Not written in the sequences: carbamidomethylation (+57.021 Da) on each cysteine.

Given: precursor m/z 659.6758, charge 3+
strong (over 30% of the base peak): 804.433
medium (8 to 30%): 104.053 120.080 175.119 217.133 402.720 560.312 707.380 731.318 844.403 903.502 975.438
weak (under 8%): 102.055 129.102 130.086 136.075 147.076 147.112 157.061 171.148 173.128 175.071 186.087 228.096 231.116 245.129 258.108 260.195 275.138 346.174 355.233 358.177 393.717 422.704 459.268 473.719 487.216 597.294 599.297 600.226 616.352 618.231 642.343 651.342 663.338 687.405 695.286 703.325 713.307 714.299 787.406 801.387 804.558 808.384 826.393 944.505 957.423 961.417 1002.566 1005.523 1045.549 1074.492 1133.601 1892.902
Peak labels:
102.055,immonium E
104.053,immonium M
120.080,immonium F
147.076,a2
157.061,b2-H2O
175.071,b2
175.119,y1
186.087,internal GQ
228.096,b3-H2O
231.116,internal MV
245.129,internal LM
258.108,internal EQ
346.174,internal PFT
355.233,internal QLL
393.717,y7-H2O²⁺
402.720,y7²⁺
459.268,y4
560.312,y5
600.226,b6-H2O
618.231,b6
703.325,a7
707.380,y6
713.307,b7-H2O
714.299,b7-NH3
731.318,b7
787.406,y7-NH3
804.433,y7
826.393,b8-H2O
844.403,b8
903.502,y8
957.423,b9-H2O
975.438,b9
1002.566,y9
1133.601,y10
Best candidate: SSADEQLLMVVPFTGQVR
Estimated probability: 0.99
PTMs: none
Calculated mass: 1976.0037 Da
Backbone bonds with an ion: 11 of 17
Observed mass: 1976.006 Da
Stretches of unproven order: A3-Q6, G15-V17

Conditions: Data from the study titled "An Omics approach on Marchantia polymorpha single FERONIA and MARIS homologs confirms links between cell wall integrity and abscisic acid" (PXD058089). The sample comes from Marchantia polymorpha. Sample details: run type: fraction series; material: thallus with rhizoids; pooled conditions: Tak-1, Tak-2, Mpfer-1, Mpmri-1; extract: strong cation exchange fractionation; fraction: SCX fraction 5. The peptides result from digestion with trypsin. Spectra from Q Exactive Plus, fragmentation method HCD.